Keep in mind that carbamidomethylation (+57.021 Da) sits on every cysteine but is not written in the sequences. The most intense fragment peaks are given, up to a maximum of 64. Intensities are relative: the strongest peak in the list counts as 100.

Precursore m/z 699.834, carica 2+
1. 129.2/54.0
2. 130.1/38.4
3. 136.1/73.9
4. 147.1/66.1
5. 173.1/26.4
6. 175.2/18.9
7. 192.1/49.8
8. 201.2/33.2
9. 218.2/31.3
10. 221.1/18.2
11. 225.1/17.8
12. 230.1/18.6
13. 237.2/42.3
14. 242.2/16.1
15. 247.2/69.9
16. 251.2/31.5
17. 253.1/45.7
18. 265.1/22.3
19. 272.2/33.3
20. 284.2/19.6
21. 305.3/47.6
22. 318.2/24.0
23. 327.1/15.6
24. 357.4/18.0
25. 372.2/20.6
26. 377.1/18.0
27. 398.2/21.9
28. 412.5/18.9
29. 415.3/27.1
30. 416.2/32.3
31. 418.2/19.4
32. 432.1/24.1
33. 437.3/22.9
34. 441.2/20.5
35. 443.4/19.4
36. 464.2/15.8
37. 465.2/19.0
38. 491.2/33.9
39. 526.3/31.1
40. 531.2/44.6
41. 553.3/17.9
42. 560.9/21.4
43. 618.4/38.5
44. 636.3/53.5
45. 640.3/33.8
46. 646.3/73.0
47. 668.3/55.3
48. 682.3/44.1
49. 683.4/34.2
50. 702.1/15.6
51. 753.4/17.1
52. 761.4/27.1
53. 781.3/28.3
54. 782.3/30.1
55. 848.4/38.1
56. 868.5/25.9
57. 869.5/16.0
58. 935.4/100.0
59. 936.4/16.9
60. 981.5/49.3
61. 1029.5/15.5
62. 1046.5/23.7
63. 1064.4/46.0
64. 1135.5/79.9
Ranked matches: {"DYHDHIAEISAK": 0.99}
Formula: C61H91N17O21
Explained intensity: 36%
Protein: Vacuolar protein sorting-associated protein 54 (VPS54, Q9P1Q0)
Measured neutral mass: 1397.653 Da
Residues whose order the peaks leave open: D1-Y2, A7-E8
Peak annotations:
  129.2 y1-H2O
  136.1 immonium Y
  147.1 y1
  218.2 y2
  251.2 a2
  305.3 y3
  357.4 y7-H2O^2+
  398.2 b3-H2O
  416.2 b3
  418.2 y4
  491.2 b8^2+
  531.2 b4
  560.9 y10^2+
  618.4 y6
  640.3 a5
  668.3 b5
  753.4 a6
  781.3 b6
  868.5 y8
  869.5 y8 13C
  981.5 b8

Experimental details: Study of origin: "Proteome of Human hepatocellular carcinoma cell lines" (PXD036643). The sample is from Homo sapiens. Sample conditions: run type: fraction series; strain: HCCLM3; material: cultured cells; health: hepatocellular carcinoma; medium: DMEM with 10% fetal bovine serum; extract: whole-cell lysate tryptic peptides, high-pH reversed-phase fractionated; fraction: 2. The protein sample was treated with trypsin for digestion. Instrument and fragmentation method: Q Exactive HF, HCD. The fragment scans are low resolution (about ±0.5 m/z).